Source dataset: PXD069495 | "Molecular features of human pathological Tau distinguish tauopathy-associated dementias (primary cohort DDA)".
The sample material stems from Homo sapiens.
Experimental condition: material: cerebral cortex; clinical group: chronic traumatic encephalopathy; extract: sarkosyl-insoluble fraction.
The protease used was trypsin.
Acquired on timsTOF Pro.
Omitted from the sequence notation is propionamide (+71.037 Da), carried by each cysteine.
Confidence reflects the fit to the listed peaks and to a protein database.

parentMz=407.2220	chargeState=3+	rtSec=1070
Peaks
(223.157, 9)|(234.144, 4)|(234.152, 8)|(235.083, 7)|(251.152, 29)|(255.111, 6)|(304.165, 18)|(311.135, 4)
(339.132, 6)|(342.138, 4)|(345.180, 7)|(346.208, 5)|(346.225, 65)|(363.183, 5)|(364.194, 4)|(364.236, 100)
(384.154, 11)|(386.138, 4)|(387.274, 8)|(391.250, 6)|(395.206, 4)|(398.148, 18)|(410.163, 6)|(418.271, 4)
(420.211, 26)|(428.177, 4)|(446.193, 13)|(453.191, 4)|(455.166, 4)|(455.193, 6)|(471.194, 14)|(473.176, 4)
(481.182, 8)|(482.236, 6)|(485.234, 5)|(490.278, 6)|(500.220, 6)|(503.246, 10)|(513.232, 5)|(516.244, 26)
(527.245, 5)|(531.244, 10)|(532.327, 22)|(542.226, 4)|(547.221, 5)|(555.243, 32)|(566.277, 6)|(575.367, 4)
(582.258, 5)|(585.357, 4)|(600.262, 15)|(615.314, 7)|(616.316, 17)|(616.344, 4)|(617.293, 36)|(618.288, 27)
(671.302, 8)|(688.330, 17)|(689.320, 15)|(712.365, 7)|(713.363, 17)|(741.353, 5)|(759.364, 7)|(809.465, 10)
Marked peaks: 234.144 (y2 +SK) | 363.183 (y3 +E) | 420.211 (y4 +G) | 503.246 (y5 +T[Dehydrated]) | 617.293 (y6 +N) | 688.330 (y7 +A) | 759.364 (y8 +A) | 251.152 (b2 +HL) | 364.236 (b3 +I) | 532.327 (b5 +PA) | 345.180 (y3-H2O) | 485.234 (y5-H2O) | 600.262 (y6-NH3) | 671.302 (y7-NH3) | 741.353 (y8-H2O) | 346.225 (b3-H2O) | 585.357 (b6-H2O) | 223.157 (a2) | 255.111 (int(NT[Dehydrated]G)) | 384.154 (int(NT[Dehydrated]GE))
Proposed sequence: HLIPAANT[Dehydrated]GESK [highly likely]
Modifications: dehydration on T8 | Formula: C53H86N16O17 | Calculated monoisotopic mass: 1218.6357 Da | Precursor mass error: +6.9 ppm | Share of listed intensity explained: 50% | Bonds covered: 9 of 11 | Source protein: 14-3-3 protein epsilon (YWHAE, P62258) | Residues: 107-118 | Measured neutral mass: 1218.644 Da | Order not fixed by the main ion series: H1-L2, S11-K12